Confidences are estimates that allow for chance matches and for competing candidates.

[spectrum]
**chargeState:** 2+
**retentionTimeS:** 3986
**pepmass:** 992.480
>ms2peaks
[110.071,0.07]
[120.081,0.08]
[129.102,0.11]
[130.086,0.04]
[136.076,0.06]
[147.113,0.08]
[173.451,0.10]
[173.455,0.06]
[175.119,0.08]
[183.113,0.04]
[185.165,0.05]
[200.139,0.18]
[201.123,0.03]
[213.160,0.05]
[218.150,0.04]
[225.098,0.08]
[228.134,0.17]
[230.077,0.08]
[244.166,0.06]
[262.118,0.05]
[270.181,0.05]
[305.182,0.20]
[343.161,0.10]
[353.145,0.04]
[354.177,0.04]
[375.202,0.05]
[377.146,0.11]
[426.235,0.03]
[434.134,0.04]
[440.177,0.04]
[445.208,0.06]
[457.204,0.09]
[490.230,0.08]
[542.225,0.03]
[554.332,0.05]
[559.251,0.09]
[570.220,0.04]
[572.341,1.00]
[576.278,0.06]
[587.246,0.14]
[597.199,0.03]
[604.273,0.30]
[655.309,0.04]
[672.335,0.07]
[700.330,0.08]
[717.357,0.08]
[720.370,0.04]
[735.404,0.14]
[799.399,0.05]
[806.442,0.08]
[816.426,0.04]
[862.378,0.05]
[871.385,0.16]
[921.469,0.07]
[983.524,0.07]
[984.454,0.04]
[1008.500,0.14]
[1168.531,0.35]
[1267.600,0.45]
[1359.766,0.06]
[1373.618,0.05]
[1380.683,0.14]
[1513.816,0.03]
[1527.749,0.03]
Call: NLDNFIVC[+57.0215]SDAYPGISAK
Est. probability: 0.99
Alternatives: n/a
Modified residues: carbamidomethylation on C8
Molecular formula: C87H134N22O29S
Calculated monoisotopic mass: 1982.9408 Da
Species: Sulfurospirillum multivorans
Precursor neutral mass: 1982.945 Da
Residues whose order the peaks leave open: N1-L2, P13-I15
Annotation: 120.081 [imm(F)]; 129.102 [y1-H2O]; 130.086 [y1-NH3]; 136.076 [imm(Y)]; 147.113 [y1]; 185.165 [int. IV-CO]; 200.139 [a2]; 201.123 [y2-NH3]; 213.160 [int. IV]; 218.150 [y2]; 228.134 [b2]; 230.077 [int. DN]; 262.118 [int. NF]; 305.182 [y3]; 343.161 [b3]; 375.202 [int. NFI]; 377.146 [int. DNF]; 426.235 [int. PGISA]; 434.134 [int. C[+57.0215]SDA]; 440.177 [b4-NH3]; 457.204 [b4]; 490.230 [int. LDNF]; 554.332 [y6-H2O]; 572.341 [y6]; 576.278 [a5]; 587.246 [b5-NH3]; 604.273 [b5]; 700.330 [b6-NH3]; 717.357 [b6]; 735.404 [y7]; 799.399 [b7-NH3]; 806.442 [y8]; 816.426 [b7]; 921.469 [y9]; 1008.500 [y10]; 1168.531 [y11]; 1267.600 [y12]; 1380.683 [y13]; 1527.749 [y14]

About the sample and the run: Species in the dataset: Sulfurospirillum multivorans and Sulfurospirillum cavolei NBRC 109482. The protein sample was treated with trypsin for digestion. Acquired on Orbitrap Fusion with HCD.